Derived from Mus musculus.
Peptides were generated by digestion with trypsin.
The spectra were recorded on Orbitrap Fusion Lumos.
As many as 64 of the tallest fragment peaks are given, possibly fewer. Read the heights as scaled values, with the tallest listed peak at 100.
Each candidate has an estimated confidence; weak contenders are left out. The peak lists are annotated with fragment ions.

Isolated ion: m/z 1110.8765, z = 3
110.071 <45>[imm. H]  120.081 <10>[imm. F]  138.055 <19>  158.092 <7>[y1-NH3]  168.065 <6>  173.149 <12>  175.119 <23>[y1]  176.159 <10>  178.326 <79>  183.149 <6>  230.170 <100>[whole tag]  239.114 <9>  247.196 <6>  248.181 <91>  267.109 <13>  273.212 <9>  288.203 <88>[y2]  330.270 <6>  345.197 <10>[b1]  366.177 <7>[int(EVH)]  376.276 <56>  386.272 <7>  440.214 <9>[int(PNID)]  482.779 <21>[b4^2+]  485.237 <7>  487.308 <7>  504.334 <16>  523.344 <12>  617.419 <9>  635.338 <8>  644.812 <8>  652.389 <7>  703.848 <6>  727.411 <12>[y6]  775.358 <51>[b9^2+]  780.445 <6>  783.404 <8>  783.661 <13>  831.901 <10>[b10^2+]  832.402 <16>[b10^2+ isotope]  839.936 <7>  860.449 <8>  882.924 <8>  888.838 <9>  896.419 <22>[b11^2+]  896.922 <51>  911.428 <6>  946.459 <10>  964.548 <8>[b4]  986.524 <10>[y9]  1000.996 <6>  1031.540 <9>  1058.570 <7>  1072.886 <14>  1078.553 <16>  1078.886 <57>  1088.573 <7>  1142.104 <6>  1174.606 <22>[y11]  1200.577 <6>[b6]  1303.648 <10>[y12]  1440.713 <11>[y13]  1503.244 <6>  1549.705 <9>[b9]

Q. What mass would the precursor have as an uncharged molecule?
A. Evaluating 3 × (m/z − 1.00728) gives 3329.608 Da.

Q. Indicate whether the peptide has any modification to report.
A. Yep: a TMT 6/10/11-plex tag on the N-terminus, a TMT 6/10/11-plex tag on K2 and methylthio (MMTS) blocking on C6.

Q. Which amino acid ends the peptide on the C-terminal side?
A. Arginine, symbol R.

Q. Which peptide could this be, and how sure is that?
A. (tmt)-DK(tmt)FDSC(mmts)SFDLEVHESTGTTPNIDIR
Posterior probability: 0.99